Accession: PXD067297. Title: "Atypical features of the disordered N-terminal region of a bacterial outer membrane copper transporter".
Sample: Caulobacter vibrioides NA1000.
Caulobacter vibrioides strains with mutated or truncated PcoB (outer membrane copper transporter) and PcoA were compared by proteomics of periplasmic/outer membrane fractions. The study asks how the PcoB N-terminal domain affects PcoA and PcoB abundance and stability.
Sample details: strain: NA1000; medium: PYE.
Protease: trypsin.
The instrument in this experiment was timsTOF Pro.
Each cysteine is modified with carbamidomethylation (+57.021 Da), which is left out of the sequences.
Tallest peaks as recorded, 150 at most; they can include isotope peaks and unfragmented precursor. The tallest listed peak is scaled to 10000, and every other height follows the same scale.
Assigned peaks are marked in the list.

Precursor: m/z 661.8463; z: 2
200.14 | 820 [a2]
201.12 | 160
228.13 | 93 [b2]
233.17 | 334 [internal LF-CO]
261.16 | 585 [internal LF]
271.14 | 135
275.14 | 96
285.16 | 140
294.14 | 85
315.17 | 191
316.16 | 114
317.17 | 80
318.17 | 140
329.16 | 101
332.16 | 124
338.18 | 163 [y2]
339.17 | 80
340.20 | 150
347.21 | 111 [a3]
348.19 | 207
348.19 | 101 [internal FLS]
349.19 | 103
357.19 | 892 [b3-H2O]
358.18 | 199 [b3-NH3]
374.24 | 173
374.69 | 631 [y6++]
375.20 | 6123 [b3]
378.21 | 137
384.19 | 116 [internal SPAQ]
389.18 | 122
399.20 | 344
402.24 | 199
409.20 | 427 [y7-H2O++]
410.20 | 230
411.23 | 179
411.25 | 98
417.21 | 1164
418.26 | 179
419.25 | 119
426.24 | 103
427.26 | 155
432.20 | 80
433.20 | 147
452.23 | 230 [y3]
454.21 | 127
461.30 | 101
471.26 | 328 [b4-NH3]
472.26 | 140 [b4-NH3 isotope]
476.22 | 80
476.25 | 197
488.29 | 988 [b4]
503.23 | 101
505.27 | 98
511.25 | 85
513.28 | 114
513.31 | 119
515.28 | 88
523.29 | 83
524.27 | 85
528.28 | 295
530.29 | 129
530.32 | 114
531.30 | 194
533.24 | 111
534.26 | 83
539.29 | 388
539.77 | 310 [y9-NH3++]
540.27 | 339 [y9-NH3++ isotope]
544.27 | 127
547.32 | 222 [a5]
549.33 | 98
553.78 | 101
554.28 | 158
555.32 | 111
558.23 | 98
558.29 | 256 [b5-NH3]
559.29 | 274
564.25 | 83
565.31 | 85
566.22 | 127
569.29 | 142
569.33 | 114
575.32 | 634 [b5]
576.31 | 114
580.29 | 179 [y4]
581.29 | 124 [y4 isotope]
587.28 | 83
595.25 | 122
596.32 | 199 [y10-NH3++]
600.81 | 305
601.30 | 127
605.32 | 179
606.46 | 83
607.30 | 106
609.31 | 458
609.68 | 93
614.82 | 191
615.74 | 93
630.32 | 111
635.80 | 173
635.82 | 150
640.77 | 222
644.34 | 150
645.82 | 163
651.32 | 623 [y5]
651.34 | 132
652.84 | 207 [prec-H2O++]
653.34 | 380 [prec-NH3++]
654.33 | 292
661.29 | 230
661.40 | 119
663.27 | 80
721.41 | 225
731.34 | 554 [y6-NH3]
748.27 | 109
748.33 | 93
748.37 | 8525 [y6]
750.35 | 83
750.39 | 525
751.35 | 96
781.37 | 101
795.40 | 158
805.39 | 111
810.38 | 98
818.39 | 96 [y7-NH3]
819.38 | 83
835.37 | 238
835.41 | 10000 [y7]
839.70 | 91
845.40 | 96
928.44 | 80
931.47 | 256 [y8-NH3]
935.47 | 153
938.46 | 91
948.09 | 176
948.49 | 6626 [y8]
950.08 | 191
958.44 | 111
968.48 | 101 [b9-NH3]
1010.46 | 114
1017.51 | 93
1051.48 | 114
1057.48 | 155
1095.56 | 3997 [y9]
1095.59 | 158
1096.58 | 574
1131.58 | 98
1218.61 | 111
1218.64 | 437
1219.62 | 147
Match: NLFLSPAQNYR, 99%
Mods: none
Formula: C60H91N17O17
Monoisotopic mass: 1321.6779 Da
Error: +0.1 ppm
Matched intensity: 72%
Cleavages seen: 8 of 10
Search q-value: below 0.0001
Order not shown by the fragments: N1-L2, Y10-R11